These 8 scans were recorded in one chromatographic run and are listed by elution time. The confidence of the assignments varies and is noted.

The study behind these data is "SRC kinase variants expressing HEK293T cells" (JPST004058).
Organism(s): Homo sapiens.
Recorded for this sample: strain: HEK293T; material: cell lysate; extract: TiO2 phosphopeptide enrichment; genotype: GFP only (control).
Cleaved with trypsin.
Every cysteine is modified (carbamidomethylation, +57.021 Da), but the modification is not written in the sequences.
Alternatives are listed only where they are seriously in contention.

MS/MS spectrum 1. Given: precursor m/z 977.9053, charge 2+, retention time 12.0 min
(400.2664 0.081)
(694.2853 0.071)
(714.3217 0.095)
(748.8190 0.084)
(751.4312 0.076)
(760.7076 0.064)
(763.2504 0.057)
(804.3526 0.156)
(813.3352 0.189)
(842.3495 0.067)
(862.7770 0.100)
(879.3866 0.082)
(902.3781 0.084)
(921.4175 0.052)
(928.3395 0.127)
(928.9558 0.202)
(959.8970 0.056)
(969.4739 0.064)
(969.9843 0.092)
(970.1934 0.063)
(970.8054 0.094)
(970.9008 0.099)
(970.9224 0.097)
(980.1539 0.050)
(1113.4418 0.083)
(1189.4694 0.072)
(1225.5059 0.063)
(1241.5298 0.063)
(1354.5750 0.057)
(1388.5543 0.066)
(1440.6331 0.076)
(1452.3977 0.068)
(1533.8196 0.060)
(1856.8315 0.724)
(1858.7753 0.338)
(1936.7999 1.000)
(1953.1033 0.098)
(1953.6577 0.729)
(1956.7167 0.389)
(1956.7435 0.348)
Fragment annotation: 400.2664 y3 +PRK, 1113.4418 y9, 1241.5298 y11 +GA, 748.8190 y14++ +GPT, 813.3352 y15++ +E, 842.3495 b9, 1388.5543 b14, 879.3866 y7-H2O, 804.3526 y15-H2O++
Candidates, best first:
  EAEEGPTGASESQDS(+79.97)PRK (0.80)
  EAEEGPTGASES(+79.97)QDSPRK (0.05)

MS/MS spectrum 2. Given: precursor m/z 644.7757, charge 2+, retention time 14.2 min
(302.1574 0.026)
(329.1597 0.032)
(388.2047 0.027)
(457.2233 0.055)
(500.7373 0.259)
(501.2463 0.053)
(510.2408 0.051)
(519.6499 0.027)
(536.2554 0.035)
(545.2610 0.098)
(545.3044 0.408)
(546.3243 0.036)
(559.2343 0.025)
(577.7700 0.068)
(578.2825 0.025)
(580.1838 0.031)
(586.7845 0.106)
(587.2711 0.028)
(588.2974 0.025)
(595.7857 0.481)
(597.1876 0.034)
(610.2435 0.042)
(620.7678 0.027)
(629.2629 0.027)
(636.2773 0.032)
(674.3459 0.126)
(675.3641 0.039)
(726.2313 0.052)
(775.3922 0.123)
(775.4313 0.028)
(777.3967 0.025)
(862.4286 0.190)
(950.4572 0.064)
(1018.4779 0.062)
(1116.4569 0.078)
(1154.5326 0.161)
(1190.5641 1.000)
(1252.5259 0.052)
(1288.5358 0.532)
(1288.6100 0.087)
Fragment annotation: 545.3044 y5, 674.3459 y6 +E, 775.3922 y7 +T, 388.2047 y7++, 862.4286 y8 +S, 1116.4569 y10 +S(+79.97)S, 329.1597 y6-NH3++, 1018.4779 y10-H3PO4, 545.2610 y11-H3PO4++, 597.1876 b6-H2O, 726.2313 b7-H2O, 595.7857 precursor-H3PO4++, 1288.5358 precursor
Candidates, best first:
  TAS(+79.97)SSTEPSVSR (0.70)
  TASS(+79.97)STEPSVSR (0.30)

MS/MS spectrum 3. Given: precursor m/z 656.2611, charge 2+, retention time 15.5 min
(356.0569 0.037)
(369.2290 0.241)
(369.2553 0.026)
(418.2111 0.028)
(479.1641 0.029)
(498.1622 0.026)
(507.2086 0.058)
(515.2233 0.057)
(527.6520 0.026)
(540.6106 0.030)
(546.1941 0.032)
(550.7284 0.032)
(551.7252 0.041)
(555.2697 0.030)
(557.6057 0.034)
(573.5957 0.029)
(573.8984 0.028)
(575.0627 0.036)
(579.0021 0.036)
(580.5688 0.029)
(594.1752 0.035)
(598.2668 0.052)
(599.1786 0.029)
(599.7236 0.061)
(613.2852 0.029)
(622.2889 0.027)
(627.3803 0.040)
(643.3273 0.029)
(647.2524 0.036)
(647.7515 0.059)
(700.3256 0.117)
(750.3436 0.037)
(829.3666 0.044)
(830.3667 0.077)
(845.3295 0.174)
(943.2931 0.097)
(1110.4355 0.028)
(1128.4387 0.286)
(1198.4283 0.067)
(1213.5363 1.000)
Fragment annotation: 369.2290 y3 +PPR, 613.2852 y5 +ED, 700.3256 y6 +S, 829.3666 y7 +E, 1198.4283 y10 +SDS(+79.97), 599.7236 y10++, 943.2931 b8, 507.2086 y9-H3PO4++, 550.7284 y10-H3PO4++, 594.1752 b5-H2O, 845.3295 b8-H3PO4, 647.2524 precursor-H2O++, 647.7515 precursor-NH3++
Candidates, best first:
  ISDS(+79.97)ESEDPPR (0.85)
  IS(+79.97)DSESEDPPR (0.15)

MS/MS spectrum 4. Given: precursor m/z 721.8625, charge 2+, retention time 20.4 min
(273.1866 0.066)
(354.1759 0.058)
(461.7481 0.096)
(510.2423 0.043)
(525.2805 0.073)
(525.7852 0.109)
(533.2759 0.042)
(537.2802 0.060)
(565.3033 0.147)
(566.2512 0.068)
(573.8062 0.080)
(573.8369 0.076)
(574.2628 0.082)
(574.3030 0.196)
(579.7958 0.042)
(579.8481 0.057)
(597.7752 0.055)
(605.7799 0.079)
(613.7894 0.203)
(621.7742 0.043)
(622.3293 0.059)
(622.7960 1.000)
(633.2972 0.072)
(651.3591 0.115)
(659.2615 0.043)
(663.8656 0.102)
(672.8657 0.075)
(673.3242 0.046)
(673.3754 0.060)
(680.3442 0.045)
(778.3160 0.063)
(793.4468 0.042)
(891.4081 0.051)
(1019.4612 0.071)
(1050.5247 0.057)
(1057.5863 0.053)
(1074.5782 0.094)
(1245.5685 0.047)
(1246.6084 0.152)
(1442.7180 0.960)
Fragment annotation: 778.3160 y6, 891.4081 y7 +I, 1019.4612 y8 +Q, 510.2423 y8++, 574.2628 y9++ +Q, 622.7960 y10++ +P, 659.2615 y5-H2O, 680.3442 y6-H3PO4, 793.4468 y7-H3PO4, 525.2805 y9-H3PO4++, 573.8062 y10-H3PO4++, 613.7894 y10-H2O++, 537.2802 b10-H3PO4++, 672.8657 precursor-H3PO4++, 1442.7180 precursor, 354.1759 internal PQQ
Candidates, best first:
  VVPQQITHTS(+79.97)PR (0.75)
  VVPQQITHT(+79.97)SPR (0.15)
  VVPQQIT(+79.97)HTSPR (0.05)

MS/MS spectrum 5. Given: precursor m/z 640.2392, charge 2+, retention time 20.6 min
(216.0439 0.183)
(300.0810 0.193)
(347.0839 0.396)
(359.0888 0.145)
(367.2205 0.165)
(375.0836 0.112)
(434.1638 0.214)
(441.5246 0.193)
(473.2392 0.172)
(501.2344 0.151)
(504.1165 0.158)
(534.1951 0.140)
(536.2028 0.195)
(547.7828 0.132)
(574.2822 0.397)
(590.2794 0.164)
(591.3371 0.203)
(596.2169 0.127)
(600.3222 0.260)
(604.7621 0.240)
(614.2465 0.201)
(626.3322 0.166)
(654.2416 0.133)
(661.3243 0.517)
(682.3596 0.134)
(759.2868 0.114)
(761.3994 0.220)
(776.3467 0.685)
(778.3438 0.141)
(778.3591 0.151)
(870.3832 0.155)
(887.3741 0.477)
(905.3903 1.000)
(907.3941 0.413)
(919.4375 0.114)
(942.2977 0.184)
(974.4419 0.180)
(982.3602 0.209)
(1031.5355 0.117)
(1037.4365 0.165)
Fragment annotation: 473.2392 y3 +YYK, 574.2822 y4 +T, 661.3243 y5 +S, 776.3467 y6 +D, 905.3903 y7 +E, 375.0836 b2 +Y(+79.97)M, 504.1165 b3 +E, 887.3741 y7-H2O, 216.0439 a1, 347.0839 a2
Candidates, best first:
  Y(+79.97)MEDSTYYK (0.99)

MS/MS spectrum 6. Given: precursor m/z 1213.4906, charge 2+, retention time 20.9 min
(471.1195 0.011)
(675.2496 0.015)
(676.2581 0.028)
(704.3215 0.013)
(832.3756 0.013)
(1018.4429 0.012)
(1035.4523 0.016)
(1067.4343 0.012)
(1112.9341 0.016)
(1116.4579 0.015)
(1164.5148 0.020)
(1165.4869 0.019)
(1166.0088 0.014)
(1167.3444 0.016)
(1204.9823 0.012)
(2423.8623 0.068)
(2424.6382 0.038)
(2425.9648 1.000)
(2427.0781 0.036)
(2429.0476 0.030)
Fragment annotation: 704.3215 y6, 832.3756 y8 +AG, 1018.4429 y10 +GE, 1112.9341 y22++, 675.2496 b8, 1035.4523 y21-H3PO4++, 1164.5148 precursor-H3PO4++, 1204.9823 precursor-NH3++, 2425.9648 precursor
Candidates, best first:
  SGGGTGEEPGS(+79.97)QGLNGEAGPEDSTR (0.85)
  something else (0.15)

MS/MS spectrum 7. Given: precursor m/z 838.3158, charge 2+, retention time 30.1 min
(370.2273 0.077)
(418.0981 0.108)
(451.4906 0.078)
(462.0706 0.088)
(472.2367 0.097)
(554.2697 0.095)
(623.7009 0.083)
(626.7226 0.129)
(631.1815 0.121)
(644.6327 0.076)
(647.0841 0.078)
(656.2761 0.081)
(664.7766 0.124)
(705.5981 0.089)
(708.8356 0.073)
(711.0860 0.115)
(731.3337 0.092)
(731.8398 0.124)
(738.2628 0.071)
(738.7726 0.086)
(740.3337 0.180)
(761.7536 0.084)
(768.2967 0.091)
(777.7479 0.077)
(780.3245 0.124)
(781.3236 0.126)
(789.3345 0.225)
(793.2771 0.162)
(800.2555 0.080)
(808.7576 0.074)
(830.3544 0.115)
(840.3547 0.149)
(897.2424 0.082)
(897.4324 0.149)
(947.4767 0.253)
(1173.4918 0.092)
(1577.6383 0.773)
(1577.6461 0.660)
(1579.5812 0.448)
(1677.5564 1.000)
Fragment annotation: 947.4767 y8, 418.0981 b3 +Y(+79.97)SS, 897.2424 b8, 664.7766 y12-NH3++, 631.1815 b6-H3PO4, 789.3345 precursor-H3PO4++
Candidates, best first:
  Y(+79.97)SSSGS(+79.97)PANSFHFK (0.25)
  YS(+79.97)SSGS(+79.97)PANSFHFK (0.10)
  YSS(+79.97)SGS(+79.97)PANSFHFK (0.10)
  something else (0.55)

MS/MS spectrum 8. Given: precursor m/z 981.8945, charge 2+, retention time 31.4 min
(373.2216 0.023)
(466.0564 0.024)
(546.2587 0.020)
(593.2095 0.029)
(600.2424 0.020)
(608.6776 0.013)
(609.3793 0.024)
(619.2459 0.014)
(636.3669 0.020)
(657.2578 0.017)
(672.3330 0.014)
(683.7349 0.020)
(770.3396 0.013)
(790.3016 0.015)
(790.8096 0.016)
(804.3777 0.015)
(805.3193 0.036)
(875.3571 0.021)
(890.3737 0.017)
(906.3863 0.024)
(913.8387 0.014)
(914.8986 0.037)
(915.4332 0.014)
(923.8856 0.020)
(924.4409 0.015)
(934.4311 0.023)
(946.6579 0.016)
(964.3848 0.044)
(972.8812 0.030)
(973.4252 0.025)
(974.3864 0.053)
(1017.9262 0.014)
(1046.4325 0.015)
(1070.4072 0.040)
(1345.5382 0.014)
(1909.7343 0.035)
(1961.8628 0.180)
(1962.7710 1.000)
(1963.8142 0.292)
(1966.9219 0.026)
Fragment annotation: 373.2216 y3 +PTR, 1070.4072 y9, 1345.5382 y12 +GFA, 672.3330 y6-H3PO4, 657.2578 b6-H2O, 875.3571 b8-H2O, 1046.4325 b10-H2O, 972.8812 precursor-H2O++, 1962.7710 precursor
Candidates, best first:
  EPFEDGFANGEEST(+79.97)PTR (0.60)
  EPFEDGFANGEES(+79.97)TPTR (0.30)